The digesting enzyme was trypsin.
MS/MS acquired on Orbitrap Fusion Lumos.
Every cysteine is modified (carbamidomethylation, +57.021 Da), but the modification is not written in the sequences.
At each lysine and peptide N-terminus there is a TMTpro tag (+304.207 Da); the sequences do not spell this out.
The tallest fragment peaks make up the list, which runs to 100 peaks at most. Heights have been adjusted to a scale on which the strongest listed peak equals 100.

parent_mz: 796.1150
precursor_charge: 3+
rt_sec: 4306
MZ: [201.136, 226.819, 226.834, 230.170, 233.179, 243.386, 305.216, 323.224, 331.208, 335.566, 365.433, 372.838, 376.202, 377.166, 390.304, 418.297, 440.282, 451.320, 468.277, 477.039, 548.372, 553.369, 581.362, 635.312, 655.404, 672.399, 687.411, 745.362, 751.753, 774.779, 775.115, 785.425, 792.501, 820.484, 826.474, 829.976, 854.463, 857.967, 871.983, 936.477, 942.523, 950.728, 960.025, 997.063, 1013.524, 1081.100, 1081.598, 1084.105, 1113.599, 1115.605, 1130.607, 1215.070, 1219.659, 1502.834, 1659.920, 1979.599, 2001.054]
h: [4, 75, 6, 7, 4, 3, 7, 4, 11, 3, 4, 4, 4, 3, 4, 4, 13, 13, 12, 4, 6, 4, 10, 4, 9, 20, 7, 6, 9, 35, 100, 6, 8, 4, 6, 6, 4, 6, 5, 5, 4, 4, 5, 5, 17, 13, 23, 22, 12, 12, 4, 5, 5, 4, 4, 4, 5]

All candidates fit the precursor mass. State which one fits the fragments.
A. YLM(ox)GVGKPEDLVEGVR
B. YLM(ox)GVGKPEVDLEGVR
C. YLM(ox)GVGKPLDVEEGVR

The answer is A. Count the b and y ions that match: 11 for A, 9 for B and 9 for C.

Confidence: secure, 99%
Assigned peaks: tag ion 305.216 | y_3 331.208 | a_1 440.282 | b_1 468.277 | a_2 553.369 | b_2 581.362 | y_6 672.399 | b_7^2 687.411 | parent-64^3 774.779 | b_4 785.425 | b_5-64 820.484 | y_13^2 829.976 | b_10^2 857.967 | y_15^2 960.025 | y_9 1013.524 | y_11 1502.834